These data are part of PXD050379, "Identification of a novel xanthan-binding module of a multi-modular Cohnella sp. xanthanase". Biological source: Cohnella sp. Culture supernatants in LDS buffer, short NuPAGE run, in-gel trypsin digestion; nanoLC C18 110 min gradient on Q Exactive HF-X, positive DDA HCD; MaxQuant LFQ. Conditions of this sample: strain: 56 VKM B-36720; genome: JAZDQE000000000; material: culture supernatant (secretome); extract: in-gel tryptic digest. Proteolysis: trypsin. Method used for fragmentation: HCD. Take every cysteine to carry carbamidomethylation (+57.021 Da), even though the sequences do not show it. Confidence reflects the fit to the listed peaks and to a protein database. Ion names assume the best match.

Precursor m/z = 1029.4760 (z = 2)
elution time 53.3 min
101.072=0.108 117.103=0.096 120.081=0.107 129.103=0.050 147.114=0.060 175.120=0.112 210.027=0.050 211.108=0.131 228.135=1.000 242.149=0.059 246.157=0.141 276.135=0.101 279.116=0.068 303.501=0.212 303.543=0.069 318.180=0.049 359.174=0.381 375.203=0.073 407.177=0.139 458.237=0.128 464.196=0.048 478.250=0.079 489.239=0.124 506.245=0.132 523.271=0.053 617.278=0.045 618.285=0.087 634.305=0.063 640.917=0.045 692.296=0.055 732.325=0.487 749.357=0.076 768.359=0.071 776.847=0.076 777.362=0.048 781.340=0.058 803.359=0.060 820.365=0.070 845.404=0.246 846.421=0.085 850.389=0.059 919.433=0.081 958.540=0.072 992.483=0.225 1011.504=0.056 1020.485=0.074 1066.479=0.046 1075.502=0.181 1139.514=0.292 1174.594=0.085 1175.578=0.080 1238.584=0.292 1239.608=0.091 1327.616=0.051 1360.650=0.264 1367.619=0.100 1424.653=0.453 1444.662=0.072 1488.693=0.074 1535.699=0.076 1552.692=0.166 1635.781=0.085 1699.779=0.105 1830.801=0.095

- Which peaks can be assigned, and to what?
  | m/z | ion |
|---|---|
| 175.120 | y_1+ +R |
| 246.157 | y_2+ +A |
| 375.203 | y_3+ +E |
| 489.239 | y_4+ +N |
| 618.285 | y_5+ +E |
| 732.325 | y_6+ +N |
| 845.404 | y_7+ +I |
| 992.483 | y_8+ +F |
| 1139.514 | y_9+ +M[+15.9949] |
| 1238.584 | y_10+ +V |
| 1367.619 | y_11+ +E |
| 1424.653 | y_12+ +G |
| 1552.692 | y_13+ +Q |
| 776.847 | y_13++ |
| 1699.779 | y_14+ +F |
| 850.389 | y_14++ |
| 1830.801 | y_15+ +M |
| 228.135 | b_2+ +VQ |
| 359.174 | b_3+ +M |
| 506.245 | b_4+ +F |
| 634.305 | b_5+ +Q |
| 820.365 | b_7+ +GE |
| 919.433 | b_8+ +V |
| 1066.479 | b_9+ +M[+15.9949] |
| 1360.650 | y_12-CH4SO+ |
| 1535.699 | y_13-NH3+ |
| 768.359 | y_13-NH3++ |
| 1635.781 | y_14-CH4SO+ |
| 211.108 | b_2-NH3+ |
| 617.278 | b_5-NH3+ |
| 478.250 | a_4+ |
| 1020.485 | precursor-H2O++ |
| 276.135 | int(FQ) |
| 279.116 | int(MF) |
| 407.177 | int(QMF) |
| 464.196 | int(MFQG) |
| 101.072 | Q immonium |
| 120.081 | F immonium |

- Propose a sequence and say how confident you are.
  VQMFQGEVM[+15.9949]FINENEAR (0.99)

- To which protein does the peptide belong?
  Dihydrolipoyl dehydrogenase (DFP98_109115, A0A3D9JTV7, Cohnella phaseoli), residues 112 to 128; it is shared, with other genes numbering 1.

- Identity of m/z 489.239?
  The annotation at m/z 489.239 is y_4+, which stands for the last 4 residues (NEAR), charge 1+.